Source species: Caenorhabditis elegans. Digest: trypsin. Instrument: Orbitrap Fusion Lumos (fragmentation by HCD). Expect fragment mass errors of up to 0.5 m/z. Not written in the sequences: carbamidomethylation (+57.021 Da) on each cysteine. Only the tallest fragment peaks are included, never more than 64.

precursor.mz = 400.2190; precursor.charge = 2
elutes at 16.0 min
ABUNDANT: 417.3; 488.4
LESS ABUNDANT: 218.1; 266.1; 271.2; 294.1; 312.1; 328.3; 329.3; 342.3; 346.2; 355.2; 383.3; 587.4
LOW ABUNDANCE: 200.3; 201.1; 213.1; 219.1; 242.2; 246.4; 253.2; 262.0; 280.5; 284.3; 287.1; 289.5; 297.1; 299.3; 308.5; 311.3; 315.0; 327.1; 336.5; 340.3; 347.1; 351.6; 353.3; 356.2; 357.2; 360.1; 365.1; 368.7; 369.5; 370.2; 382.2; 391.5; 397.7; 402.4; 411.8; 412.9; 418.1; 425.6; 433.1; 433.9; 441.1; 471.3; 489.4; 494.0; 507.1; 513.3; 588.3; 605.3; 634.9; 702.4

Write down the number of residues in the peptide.
It contains 8 residues.

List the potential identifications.
(pyro)-QTVAAQAK, probability 0.99

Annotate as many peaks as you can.
- b2+, 213.1
- y2+, 218.1
- a3+, 284.3
- b3-H2O+, 294.1
- b3+, 312.1
- y3-H2O+, 328.3
- y3-NH3+, 329.3
- y3+, 346.2
- b4+, 383.3
- y4+, 417.3
- y4+ M+1, 418.1
- y5+, 488.4
- y5+ M+1, 489.4
- y6+, 587.4
- y6+ M+1, 588.3

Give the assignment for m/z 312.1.
m/z 312.1 is identified as b3+, representing the first 3 residues (QTV), charge 1+.

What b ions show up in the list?
b2, b3 and b4.

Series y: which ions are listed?
y2, y3, y4, y5 and y6.